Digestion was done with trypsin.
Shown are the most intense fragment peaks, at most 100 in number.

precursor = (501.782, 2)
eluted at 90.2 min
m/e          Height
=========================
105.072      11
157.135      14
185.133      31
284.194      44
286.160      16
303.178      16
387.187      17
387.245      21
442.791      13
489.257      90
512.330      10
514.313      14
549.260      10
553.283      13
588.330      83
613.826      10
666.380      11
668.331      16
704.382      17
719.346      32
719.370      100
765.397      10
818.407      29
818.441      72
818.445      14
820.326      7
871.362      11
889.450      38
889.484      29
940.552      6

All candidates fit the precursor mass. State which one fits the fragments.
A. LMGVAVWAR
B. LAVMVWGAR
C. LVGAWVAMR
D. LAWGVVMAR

Candidate B.

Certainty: 99%
Explained peaks: 719.370 is y6+; 489.257 is y4+; 588.330 is y5+; 818.441 is y7+; 284.194 is b3+; 185.133 is b2+; 889.484 is y8+; 303.178 is y3+; 286.160 is y5-NH3++; 157.135 is a2+; 514.313 is b5+